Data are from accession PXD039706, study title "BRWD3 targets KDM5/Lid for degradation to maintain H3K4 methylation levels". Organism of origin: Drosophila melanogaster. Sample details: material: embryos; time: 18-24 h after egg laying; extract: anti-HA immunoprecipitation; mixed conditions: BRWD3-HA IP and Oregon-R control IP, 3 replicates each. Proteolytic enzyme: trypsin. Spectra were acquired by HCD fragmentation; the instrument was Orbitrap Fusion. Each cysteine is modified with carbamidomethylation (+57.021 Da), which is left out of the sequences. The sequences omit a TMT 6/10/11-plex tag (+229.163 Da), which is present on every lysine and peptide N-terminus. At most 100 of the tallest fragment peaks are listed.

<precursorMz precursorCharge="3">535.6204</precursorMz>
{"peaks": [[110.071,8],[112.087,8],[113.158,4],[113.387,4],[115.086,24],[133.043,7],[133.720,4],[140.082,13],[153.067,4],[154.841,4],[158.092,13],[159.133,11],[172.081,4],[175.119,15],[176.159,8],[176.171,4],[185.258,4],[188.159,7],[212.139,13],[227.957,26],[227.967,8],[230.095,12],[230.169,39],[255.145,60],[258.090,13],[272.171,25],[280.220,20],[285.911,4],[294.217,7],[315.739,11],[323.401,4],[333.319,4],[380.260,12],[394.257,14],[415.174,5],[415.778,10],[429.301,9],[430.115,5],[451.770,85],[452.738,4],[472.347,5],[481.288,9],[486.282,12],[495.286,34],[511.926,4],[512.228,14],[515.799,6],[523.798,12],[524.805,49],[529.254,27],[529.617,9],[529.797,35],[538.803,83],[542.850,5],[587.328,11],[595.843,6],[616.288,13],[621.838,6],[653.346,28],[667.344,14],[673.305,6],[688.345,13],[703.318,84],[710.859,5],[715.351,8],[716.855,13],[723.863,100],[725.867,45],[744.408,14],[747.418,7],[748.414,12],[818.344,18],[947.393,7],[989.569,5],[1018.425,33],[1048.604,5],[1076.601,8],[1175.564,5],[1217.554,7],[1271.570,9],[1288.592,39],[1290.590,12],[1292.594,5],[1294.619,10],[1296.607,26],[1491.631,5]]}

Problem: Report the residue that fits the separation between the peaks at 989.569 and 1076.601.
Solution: Between the peaks lies a gap of 87.032, matching serine (S), for which the residue mass is 87.032.

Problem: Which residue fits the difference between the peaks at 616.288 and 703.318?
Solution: The gap equals 87.030 and corresponds to serine (S), which has a residue mass of 87.032.

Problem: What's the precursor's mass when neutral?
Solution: The expression (m/z − 1.00728) × 3 evaluates to 1603.839 Da.

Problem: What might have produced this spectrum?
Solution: KAEDSSPCPR - very high, 99%

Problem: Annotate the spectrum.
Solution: Imm-R-NH3 = 112.087, Imm-C(cam) = 133.043, y1-NH3 = 158.092, y1 = 175.119, internal PC-CO = 230.095, whole tag = 230.169, y2-NH3 = 255.145, internal PC = 258.090, y2 = 272.171, b1²⁺ = 294.217, b3²⁺ = 394.257, y3-NH3 = 415.174, b4²⁺ = 451.770, b5-H2O²⁺ = 486.282, b5²⁺ = 495.286, y4-NH3 = 512.228, y4 = 529.254, parent-H2O³⁺ = 529.617, b6-H2O²⁺ = 529.797, b6²⁺ = 538.803, b7²⁺ = 587.328, y5 = 616.288, b8²⁺ = 667.344, y6 = 703.318, y7 = 818.344, y8 = 947.393, b5 = 989.569, y9 = 1018.425, a6 = 1048.604, b6 = 1076.601